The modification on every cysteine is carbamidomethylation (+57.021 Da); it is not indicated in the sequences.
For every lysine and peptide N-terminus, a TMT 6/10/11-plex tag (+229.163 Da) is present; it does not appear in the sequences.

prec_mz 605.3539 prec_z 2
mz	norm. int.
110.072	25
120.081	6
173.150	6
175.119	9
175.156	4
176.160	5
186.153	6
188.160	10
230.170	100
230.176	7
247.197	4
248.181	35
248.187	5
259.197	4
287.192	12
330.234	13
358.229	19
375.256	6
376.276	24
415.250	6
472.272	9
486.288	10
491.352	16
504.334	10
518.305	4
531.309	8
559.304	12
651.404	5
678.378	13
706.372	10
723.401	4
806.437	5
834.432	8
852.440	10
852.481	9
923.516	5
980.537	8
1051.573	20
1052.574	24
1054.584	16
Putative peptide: GAGGSFQK [almost certain, 99%]
Modifications: only the fixed ones
Calculated mass: 1208.6919 Da
Mass error: +1.1 ppm
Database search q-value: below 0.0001
From protein: Secretory carrier-associated membrane protein 4 (SCAMP4, Q969E2)
Position in protein: 178-185
Order not shown by the fragments: none
Peak identities: 120.08 -> F immonium; 230.17 -> tag ion; 259.20 -> a1; 287.19 -> b1; 330.23 -> a2; 358.23 -> b2; 376.28 -> y1; 415.25 -> b3; 472.27 -> b4; 504.33 -> y2; 531.31 -> a5; 559.30 -> b5; 651.40 -> y3; 678.38 -> a6; 706.37 -> b6; 806.44 -> a7; 834.43 -> b7; 852.48 -> y6; 923.52 -> y7

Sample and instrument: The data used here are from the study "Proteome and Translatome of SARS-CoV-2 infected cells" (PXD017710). Species of origin: Homo sapiens. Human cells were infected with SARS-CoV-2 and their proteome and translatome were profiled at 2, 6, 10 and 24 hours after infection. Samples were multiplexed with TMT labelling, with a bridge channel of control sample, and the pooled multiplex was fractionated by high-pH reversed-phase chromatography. Conditions of this sample: run type: fraction series; material: cells; fraction: 6. The protease here was trypsin. Spectra from Q Exactive HF, fragmentation method HCD.